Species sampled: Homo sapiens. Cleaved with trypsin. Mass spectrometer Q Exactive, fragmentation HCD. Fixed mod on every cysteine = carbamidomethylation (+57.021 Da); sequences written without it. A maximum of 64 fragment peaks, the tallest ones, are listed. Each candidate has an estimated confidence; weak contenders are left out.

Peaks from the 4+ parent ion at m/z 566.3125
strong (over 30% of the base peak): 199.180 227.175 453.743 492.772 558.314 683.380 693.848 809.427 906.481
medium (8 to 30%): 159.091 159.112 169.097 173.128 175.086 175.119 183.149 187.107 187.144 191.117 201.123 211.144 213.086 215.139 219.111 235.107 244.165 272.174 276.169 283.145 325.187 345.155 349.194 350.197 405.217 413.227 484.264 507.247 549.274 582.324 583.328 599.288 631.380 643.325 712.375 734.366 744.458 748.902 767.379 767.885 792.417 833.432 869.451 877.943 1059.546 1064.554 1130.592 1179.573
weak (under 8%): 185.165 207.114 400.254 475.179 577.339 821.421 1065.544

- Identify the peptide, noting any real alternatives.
  LLAPLNSVFKDGTPPIDAHTR (confidence 99%)

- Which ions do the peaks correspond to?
  159.11 → int SV-CO
169.10 → int AP
175.12 → y1
183.15 → int PL-CO
187.11 → int SV
199.18 → a2
207.11 → y3++
211.14 → int PL
227.18 → b2
276.17 → y2
325.19 → int PLN
405.22 → y7++
413.23 → y3
453.74 → y8++
484.26 → y4
599.29 → y5
712.38 → y6
809.43 → y7
877.94 → y16++
906.48 → y8
1064.55 → y10
1179.57 → y11

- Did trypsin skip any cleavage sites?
  The enzyme failed to cut after K10, giving a count of 1.

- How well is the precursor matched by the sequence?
  Theory gives m/z 566.3115; the error is then +1.8 ppm.

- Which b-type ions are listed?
  b2.

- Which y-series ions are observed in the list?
  y1, y2, y3, y4, y5, y6, y7, y8, y10, y11 and y16.